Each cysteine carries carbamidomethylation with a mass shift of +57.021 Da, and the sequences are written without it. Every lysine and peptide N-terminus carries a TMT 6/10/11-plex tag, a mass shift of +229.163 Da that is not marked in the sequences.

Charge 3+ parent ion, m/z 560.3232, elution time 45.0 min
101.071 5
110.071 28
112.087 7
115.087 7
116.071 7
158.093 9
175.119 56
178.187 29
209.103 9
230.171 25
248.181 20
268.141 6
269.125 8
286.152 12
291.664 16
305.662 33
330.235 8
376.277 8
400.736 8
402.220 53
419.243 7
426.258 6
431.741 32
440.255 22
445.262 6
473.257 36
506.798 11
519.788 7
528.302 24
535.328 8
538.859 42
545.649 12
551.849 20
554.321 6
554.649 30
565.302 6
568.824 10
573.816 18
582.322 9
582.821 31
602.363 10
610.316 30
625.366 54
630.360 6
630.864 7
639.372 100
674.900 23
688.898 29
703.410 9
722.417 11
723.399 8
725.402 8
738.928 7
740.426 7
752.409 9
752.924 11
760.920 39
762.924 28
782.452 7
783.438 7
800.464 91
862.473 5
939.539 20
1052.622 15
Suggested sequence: GDAHLRPTSLVQR
Certainty: 99%
PTMs: only the fixed ones | Chemical formula: C69[13C]4H124N23[15N]O21 | Monoisotopic mass: 1677.9477 Da | Precursor mass error: +0.0 ppm | Intensity explained: 56% | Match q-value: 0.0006 | Protein match: 182 kDa tankyrase-1-binding protein (TNKS1BP1, Q9C0C2) | Position in protein: 414-426 | Measured neutral mass: 1677.948 Da
Marked peaks:
101.071 5 immonium Q
110.071 28 immonium H
112.087 7 immonium R-NH3
115.087 7 n/a
116.071 7 n/a
158.093 9 y1-NH3
175.119 56 y1
178.187 29 n/a
209.103 9 AH internal
230.171 25 cleaved tag
248.181 20 n/a
268.141 6 n/a
269.125 8 n/a
286.152 12 y2-NH3
291.664 16 n/a
305.662 33 b4++
330.235 8 n/a
376.277 8 n/a
400.736 8 y7++
402.220 53 b2
419.243 7 n/a
426.258 6 n/a
431.741 32 b6-NH3++
440.255 22 b6++
445.262 6 a3
473.257 36 b3
506.798 11 n/a
519.788 7 n/a
528.302 24 n/a
535.328 8 y9++
538.859 42 n/a
545.649 12 n/a
551.849 20 n/a
554.321 6 p-H2O+++
554.649 30 p-NH3+++
565.302 6 n/a
568.824 10 n/a
573.816 18 b9-H2O++
582.322 9 a4
582.821 31 b9++
602.363 10 y5
610.316 30 b4
625.366 54 n/a
630.360 6 b10-H2O++
630.864 7 y11-NH3++
639.372 100 n/a
674.900 23 n/a
688.898 29 b11++
703.410 9 y6
722.417 11 n/a
723.399 8 b5
725.402 8 n/a
738.928 7 n/a
740.426 7 n/a
752.409 9 n/a
752.924 11 b12++
760.920 39 n/a
762.924 28 n/a
782.452 7 y7-H2O
783.438 7 y7-NH3
800.464 91 y7
862.473 5 b6-NH3
939.539 20 y8-NH3
1052.622 15 y9-NH3

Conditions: Taxonomy: Homo sapiens. The proteins were cleaved with trypsin. Spectra were recorded on Q Exactive using HCD fragmentation.